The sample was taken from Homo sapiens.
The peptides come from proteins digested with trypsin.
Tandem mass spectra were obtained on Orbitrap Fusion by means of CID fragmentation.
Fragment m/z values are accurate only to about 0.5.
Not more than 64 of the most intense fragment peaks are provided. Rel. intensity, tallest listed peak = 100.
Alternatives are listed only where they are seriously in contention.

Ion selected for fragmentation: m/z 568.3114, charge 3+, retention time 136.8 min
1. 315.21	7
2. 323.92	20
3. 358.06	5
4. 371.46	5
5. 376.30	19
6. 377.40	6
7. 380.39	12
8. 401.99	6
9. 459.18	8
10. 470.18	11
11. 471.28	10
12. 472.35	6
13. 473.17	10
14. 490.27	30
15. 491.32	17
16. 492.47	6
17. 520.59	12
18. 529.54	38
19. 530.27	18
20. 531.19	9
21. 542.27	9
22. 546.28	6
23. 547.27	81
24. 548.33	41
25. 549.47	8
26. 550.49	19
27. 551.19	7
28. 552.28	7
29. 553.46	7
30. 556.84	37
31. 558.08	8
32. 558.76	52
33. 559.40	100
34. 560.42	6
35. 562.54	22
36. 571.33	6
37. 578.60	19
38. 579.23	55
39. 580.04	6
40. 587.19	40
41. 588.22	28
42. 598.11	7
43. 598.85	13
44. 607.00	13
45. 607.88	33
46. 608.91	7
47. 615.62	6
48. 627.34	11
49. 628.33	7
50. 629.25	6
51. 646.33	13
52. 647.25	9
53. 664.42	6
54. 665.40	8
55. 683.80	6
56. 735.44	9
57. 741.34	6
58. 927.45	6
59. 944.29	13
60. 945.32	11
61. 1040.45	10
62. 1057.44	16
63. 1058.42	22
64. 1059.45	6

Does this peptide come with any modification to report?
Yes, modified as follows: a TMT 6/10/11-plex tag on K13.

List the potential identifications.
EDENVPFLLVGNK(+229.16) (confidence 99%)

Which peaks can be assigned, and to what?
y4^2 (323.92), y1 (376.30), y1 iso1 (377.40), y5^2 (380.39), b4-18 (470.18), b8^2 or y2-17 (473.17), y2 (490.27), b9^2 (529.54), y3-17 (530.27), y3 (547.27), y8^2 (558.76), precursor-18^3 (562.54), b10^2 (579.23), b5 (587.19), y4 (646.33), b12^2 (664.42), y10^2 (665.40), b8 (944.29), b9-17 (1040.45), b9 (1057.44)

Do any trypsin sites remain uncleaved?
Count: 0.